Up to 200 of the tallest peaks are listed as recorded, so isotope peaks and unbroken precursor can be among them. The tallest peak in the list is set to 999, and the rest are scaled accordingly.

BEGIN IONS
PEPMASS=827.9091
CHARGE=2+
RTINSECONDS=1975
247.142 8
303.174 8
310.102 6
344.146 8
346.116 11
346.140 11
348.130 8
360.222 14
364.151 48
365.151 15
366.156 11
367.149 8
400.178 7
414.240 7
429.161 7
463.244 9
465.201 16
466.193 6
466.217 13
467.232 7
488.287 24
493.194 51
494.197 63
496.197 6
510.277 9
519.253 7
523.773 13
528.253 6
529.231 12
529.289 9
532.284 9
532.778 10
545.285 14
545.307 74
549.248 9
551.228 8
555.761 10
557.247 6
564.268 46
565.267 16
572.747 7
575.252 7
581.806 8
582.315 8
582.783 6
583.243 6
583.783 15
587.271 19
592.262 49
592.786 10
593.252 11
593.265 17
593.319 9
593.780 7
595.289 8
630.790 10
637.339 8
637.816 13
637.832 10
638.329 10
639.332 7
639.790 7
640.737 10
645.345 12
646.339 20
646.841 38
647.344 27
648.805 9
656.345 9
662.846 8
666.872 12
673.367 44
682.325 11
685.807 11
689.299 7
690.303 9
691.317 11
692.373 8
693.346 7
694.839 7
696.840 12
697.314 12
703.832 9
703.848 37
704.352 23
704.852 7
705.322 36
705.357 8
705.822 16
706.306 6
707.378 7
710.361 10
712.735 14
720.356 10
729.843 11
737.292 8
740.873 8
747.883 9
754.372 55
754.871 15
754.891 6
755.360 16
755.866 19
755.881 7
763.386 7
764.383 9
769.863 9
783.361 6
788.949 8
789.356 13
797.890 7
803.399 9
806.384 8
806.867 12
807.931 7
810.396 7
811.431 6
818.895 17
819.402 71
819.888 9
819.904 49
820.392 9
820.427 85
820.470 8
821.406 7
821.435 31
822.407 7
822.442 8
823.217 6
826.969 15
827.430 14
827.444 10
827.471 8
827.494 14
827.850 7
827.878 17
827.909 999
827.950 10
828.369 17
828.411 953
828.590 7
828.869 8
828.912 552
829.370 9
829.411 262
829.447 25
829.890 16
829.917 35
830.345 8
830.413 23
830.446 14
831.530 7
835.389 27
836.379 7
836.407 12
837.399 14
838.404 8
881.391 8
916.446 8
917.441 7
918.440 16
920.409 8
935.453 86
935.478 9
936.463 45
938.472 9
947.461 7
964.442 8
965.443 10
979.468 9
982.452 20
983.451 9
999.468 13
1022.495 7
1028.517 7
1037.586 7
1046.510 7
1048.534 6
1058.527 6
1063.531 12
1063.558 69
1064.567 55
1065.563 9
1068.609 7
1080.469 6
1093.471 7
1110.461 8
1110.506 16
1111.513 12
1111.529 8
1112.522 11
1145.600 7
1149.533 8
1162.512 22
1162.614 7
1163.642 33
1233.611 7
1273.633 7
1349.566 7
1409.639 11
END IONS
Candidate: FTDEVKDFQGQNVK (near certain)
Modifications: none | Elemental formula: C73H111N19O25 | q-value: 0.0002
What each peak is: 344.146 is int DEV, 346.140 is b3-H2O, 360.222 is y3, 364.151 is b3, 365.151 is b3 M+1, 465.201 is a4, 488.287 is y4, 493.194 is b4, 519.253 is int KDFQ, 523.773 is y9-NH3++, 532.284 is y9++, 545.307 is y5, 555.761 is b9++, 564.268 is a5, 565.267 is a5 M+1, 581.806 is y10++, 592.262 is b5, 593.265 is b5 M+1, 637.339 is y11-H2O++, 637.816 is y11-NH3++, 639.790 is b11-NH3++, 646.339 is y11++, 656.345 is y6-NH3, 673.367 is y6, 694.839 is y12-H2O++, 703.848 is y12++, 704.352 is y12++ M+1, 704.852 is y12++ M+2, 705.322 is b12++, 705.357 is y12++ M+3, 705.822 is b12++ M+1, 720.356 is b6, 754.372 is y13++, 754.871 is y13++ M+1, 803.399 is y7-NH3, 818.895 is p-H2O++, 819.402 is p-NH3++, 819.904 is p-NH3++ M+1, 820.427 is y7, 821.435 is y7 M+1, 822.442 is y7 M+2, 827.909 is p++, 828.411 is p++ M+1, 828.912 is p++ M+2, 829.411 is p++ M+3, 835.389 is b7, 918.440 is y8-NH3, 935.453 is y8, 936.463 is y8 M+1, 964.442 is b8-H2O, 965.443 is b8-NH3, 982.452 is b8, 983.451 is b8 M+1, 1046.510 is y9-NH3, 1063.558 is y9, 1064.567 is y9 M+1, 1065.563 is y9 M+2, 1093.471 is b9-NH3, 1110.506 is b9, 1111.513 is b9 M+1, 1112.522 is b9 M+2, 1145.600 is y10-NH3, 1149.533 is b10-H2O, 1162.614 is y10, 1273.633 is y11-H2O, 1409.639 is b12

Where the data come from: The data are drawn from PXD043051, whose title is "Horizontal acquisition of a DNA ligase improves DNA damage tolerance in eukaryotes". Taxon: Adineta vaga. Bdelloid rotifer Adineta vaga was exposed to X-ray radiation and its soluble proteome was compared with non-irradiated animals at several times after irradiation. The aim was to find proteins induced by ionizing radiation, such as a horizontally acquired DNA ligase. Conditions of this sample: material: whole animal soluble protein extract. The proteins underwent trypsin digestion. Instrument = timsTOF Pro.